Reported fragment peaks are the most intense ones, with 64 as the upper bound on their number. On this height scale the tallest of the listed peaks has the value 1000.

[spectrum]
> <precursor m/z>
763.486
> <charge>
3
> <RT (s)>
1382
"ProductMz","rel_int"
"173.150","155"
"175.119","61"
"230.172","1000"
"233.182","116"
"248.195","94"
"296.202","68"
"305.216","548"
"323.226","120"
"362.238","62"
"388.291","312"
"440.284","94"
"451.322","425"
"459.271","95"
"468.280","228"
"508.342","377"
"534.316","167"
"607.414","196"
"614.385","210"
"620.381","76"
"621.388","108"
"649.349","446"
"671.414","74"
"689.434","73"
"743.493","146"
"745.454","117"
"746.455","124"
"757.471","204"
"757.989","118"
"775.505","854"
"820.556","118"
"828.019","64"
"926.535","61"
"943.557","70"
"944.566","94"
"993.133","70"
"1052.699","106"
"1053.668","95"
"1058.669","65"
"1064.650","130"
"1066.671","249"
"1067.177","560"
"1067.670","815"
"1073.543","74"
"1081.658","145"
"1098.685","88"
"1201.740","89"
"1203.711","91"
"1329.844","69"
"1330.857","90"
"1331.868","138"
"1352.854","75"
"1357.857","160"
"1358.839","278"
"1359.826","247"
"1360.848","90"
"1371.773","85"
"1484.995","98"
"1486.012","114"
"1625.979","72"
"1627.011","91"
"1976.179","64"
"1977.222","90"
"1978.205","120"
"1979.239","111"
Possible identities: {"(tmtpro)-GTADK(tmtpro)K(tmtpro)PAVGK(tmtpro)": 0.99}
Matched intensity: 30%
Bonds covered: 8 of 10
Protein match: Large ribosomal subunit protein uL4 (Rpl4, Q9D8E6)
Position in protein: 373-383
Organism: Mus musculus
Ion assignments:
mz,ion
775.505,y_5
305.216,intact tag
649.349,b_4
451.322,y_1
508.342,y_2
757.471,b_6++
607.414,y_3
534.316,b_3
1081.658,b_5
820.556,y_7++
362.238,b_1

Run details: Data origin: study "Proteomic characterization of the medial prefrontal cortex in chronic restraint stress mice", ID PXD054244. The sample originates from Mus musculus. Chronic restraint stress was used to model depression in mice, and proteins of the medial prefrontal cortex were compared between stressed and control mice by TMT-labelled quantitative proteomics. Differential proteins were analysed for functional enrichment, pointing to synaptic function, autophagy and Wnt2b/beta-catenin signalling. The sample: material: medial prefrontal cortex. The protein sample was treated with trypsin for digestion. Which instrument? Orbitrap Fusion Lumos.